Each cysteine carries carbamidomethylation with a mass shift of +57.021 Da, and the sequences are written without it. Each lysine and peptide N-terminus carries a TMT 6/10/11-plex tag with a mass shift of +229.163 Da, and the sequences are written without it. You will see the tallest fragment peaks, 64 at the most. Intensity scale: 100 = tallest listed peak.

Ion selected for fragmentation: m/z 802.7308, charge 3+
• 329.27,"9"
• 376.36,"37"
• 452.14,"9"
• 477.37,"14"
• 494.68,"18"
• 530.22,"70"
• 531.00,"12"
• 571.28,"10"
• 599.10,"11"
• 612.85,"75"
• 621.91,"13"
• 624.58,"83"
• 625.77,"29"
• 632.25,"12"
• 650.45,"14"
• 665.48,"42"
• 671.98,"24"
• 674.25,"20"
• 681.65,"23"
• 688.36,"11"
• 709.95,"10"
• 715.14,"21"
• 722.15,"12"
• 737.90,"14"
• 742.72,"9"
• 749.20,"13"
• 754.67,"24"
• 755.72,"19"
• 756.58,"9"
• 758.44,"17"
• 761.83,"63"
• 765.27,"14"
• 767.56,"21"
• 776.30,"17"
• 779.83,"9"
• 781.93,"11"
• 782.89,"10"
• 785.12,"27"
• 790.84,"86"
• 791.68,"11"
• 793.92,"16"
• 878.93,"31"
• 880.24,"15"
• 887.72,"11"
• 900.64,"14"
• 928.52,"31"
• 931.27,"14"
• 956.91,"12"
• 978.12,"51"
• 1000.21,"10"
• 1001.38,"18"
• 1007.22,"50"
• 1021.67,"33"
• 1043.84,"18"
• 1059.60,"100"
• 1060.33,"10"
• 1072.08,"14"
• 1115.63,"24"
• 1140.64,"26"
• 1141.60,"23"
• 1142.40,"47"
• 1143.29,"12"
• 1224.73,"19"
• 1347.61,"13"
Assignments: 452.14: y5 | 650.45: y7 +VV | 749.20: y8 +V | 1347.61: y14 | 1059.60: b7 | 671.98: b10(2+) +PDA | 779.83: b12(2+) +TD | 878.93: b14(2+) +VV | 928.52: b15(2+) +V | 978.12: b16(2+) +V | 1043.84: b17(2+) +M | 1072.08: b18(2+) +G | 1115.63: b19(2+) +S | 632.25: y7-H2O | 1142.40: b20-H2O(2+)
Top hit: LFDYYGAPDATDVVVVMGSAS, 90%
PTMs: only the fixed ones
Precursor mass error: +1.7 ppm
Matched intensity: 26%
Cleavages seen: 10 of 20
Organism: Paratrimastix pyriformis
Neutral mass: 2405.171 Da
Cleavage: one end was not made by the enzyme
Order taken from the database: L1-A7, P8-A10, T11-D12, A20-S21

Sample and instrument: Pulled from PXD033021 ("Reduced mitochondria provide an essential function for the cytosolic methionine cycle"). The sample under study is from Paratrimastix pyriformis. Digestion protease: trypsin. Instrument and fragmentation method: Orbitrap Fusion, CID. Low-resolution MS/MS; allow 0.5 m/z on fragment masses.